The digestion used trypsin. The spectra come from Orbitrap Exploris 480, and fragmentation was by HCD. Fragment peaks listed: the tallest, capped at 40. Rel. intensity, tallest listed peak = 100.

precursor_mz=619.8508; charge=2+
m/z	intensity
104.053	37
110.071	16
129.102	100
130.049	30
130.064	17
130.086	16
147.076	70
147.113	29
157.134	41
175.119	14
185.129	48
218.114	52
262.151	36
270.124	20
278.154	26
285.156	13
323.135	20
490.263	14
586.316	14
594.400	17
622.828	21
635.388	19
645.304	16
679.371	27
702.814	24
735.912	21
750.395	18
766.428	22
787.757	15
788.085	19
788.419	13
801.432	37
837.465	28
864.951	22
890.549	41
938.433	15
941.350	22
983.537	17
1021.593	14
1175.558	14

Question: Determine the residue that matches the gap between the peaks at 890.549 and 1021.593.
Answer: The two peaks differ by 131.044; this matches methionine (M), residue mass 131.040.

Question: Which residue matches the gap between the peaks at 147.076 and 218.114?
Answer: Measured gap 71.038 versus residue mass 71.037: a match to alanine (A).

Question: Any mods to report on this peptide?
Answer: Modifications to report: none.

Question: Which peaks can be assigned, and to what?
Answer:
- imm. M, 104.05
- y1-NH3, 130.05
- y1, 147.08
- a2, 157.13
- b2, 185.13
- y2, 218.11
- b6, 594.40
- y7, 645.30
- b10, 890.55
- y10, 983.54
- b11, 1021.59

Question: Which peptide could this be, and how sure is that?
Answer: LAAPKLPAAGMAQ
Match confidence: 99%
Alternatives: none